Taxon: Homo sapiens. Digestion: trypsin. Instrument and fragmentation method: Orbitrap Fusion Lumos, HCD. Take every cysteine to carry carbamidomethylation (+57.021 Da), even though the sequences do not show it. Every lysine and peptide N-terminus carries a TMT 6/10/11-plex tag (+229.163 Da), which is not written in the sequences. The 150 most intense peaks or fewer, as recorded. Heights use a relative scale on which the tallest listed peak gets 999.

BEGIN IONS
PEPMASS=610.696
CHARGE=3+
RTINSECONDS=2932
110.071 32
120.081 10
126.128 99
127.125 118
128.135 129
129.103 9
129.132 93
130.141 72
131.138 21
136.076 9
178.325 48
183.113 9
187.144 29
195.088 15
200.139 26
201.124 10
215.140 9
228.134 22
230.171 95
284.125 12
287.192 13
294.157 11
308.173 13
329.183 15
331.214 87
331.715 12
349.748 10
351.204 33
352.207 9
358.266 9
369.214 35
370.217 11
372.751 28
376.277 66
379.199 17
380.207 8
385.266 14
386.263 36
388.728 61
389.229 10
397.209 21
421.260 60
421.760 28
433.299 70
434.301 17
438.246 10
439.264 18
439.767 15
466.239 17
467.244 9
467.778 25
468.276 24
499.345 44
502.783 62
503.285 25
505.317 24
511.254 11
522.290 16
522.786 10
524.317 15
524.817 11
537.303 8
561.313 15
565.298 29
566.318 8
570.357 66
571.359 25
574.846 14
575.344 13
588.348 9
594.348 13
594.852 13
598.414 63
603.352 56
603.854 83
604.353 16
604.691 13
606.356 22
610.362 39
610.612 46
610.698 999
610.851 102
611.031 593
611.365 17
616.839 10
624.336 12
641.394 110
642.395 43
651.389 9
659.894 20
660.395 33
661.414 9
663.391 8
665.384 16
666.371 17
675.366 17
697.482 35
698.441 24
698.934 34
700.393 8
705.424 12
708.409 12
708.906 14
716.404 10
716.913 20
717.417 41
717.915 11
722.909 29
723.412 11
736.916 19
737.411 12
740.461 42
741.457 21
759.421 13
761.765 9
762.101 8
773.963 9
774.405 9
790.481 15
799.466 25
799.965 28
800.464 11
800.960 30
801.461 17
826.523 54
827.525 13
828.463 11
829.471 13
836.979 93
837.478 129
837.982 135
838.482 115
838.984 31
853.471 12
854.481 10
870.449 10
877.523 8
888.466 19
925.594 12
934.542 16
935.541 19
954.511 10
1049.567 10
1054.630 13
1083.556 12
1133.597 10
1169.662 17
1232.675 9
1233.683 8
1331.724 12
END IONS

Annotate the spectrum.
376.28 y1 +K; 505.32 y2 +E; 661.41 y3 +R; 331.21 y3(2+); 388.73 y4(2+) +D; 502.78 y6(2+) +VE; 1133.60 y7 +E; 1232.68 y8 +V; 616.84 y8(2+); 1331.72 y9 +V; 666.37 y9(2+); 722.91 y10(2+) +I; 287.19 b1 +G; 386.26 b2 +V; 499.35 b3 +I; 598.41 b4 +V; 697.48 b5 +V; 826.52 b6 +E; 925.59 b7 +V; 1054.63 b8 +E; 1169.66 b9 +D; 663.39 b10(2+) +R; 759.42 y4-17; 888.47 y5-17; 358.27 a2; 610.70 parent(3+); 230.17 tag ion; 126.13 reporter ion; 127.13 reporter ion; 128.14 reporter ion; 129.13 reporter ion; 130.14 reporter ion; 131.14 reporter ion; 331.72 y3(2+) M+1; 389.23 y4(2+) M+1; 503.29 y6(2+) M+1; 611.03 parent(3+) M+1; 611.37 parent(3+) M+2; 723.41 y10(2+) M+1; 827.53 b6 M+1; 1233.68 y8 M+1

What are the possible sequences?
GVIVVEVEDREK
Confidence in the match: high

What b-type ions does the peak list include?
b1, b2, b3, b4, b5, b6, b7, b8, b9 and b10.